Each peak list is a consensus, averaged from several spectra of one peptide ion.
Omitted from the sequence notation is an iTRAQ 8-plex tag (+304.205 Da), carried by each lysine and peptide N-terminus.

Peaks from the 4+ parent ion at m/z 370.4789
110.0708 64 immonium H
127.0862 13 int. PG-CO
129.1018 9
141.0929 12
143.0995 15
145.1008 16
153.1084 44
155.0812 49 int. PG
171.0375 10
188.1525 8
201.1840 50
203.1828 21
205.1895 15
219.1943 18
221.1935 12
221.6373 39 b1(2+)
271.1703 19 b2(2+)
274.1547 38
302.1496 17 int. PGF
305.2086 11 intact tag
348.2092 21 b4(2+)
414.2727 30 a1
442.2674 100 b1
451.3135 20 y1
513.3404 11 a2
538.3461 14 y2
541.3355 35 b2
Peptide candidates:
* HVPGFVSK (prob. 0.99)
Molecular formula: C55[13C]14H111N17[15N]2O16; Calculated monoisotopic mass: 1477.8867 Da; Matched intensity: 62%; Bonds covered: 5 of 7; From protein: Peroxiredoxin-2E, chloroplastic (PRXIIE, Q949U7); Organism: Arabidopsis thaliana; Order not shown by the fragments: P3-G4, F5-V6

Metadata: Sample source (organism): Arabidopsis thaliana. MS/MS fragmentation: HCD.